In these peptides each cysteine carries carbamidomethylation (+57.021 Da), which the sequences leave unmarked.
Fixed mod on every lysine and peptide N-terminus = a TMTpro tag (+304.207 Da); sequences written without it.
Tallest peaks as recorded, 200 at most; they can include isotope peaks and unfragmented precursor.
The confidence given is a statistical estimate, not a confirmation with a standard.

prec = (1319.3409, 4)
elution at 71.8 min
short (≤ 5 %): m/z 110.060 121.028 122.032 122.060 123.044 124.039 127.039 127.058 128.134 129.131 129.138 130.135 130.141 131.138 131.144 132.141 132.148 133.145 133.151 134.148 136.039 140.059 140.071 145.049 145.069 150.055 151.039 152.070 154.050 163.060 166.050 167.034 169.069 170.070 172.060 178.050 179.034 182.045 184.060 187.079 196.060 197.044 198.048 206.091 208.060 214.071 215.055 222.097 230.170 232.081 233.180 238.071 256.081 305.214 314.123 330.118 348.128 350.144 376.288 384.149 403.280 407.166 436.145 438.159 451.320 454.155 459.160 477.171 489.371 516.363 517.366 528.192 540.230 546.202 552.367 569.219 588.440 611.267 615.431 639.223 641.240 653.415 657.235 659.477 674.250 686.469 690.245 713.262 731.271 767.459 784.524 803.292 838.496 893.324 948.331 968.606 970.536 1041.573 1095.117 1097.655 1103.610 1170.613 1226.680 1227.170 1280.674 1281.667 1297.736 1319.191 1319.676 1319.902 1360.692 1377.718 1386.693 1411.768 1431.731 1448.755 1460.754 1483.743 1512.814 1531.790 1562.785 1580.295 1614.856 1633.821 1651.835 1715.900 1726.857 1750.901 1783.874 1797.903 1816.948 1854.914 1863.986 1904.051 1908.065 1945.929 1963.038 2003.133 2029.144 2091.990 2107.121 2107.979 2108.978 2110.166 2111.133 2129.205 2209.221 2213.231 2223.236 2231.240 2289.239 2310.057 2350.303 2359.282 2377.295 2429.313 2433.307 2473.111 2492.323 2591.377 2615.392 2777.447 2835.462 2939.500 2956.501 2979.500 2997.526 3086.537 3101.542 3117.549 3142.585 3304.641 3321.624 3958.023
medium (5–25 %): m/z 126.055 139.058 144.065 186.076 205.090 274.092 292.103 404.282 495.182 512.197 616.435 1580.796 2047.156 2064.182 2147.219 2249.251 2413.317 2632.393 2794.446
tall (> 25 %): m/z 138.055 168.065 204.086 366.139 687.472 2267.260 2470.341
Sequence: VLVAPPSEEAN(+3210.14)TTK, highly likely, 90%
Modifications: an N-glycan of composition HexNAc6Hex6Fuc1NeuAc3 on N11; Share of listed intensity explained: 80%; Cleavages seen: 7 of 13; Residues the ladder does not order: P5-N11
Assigned peaks: 128.13: tag reporter | 129.13: tag reporter | 129.14: tag reporter | 130.14: tag reporter | 130.14: tag reporter | 131.14: tag reporter | 131.14: tag reporter | 132.14: tag reporter | 132.15: tag reporter | 133.15: tag reporter | 133.15: tag reporter | 134.15: tag reporter | 138.06: oxonium HexNAc fragment | 139.06: oxonium HexNAc fragment+i | 144.07: oxonium HexNAc fragment | 145.07: oxonium HexNAc fragment+i | 168.07: oxonium HexNAc-2H2O | 169.07: oxonium HexNAc-2H2O+i | 170.07: oxonium HexNAc-2H2O+2i | 186.08: oxonium HexNAc-H2O | 187.08: oxonium HexNAc-H2O+i | 204.09: oxonium HexNAc | 205.09: oxonium HexNAc+i | 206.09: oxonium HexNAc+2i | 274.09: oxonium NeuAc-H2O | 292.10: oxonium NeuAc | 305.21: tag ion | 366.14: oxonium HexHexNAc | 404.28: b1 | 451.32: y1 | 512.20: oxonium HexHexNAcFuc | 517.37: b2 | 528.19: oxonium Hex2HexNAc | 540.23: internal PPSEE | 552.37: y2 | 611.27: internal PPSEEA | 616.44: b3 | 653.42: y3 | 657.24: oxonium HexHexNAcNeuAc | 659.48: a4 | 687.47: b4 | 1360.69: y10-NH3 | 1377.72: y10 | 2064.18: Y0 | 2267.26: Y1 | 2413.32: Y1+Fuc | 2470.34: Y2 | 2632.39: Y3 | 2794.45: Y4 | 2956.50: Y5

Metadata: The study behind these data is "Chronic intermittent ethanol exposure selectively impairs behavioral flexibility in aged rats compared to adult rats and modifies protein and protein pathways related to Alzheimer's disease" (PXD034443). The biological material was derived from Rattus norvegicus. Sample conditions: material: hippocampus; time: aged (70 weeks old at start); tmt mix: ethanol gavage and water gavage rats; fraction: 22. Proteins were cut into peptides with trypsin. Data were collected on Q Exactive HF.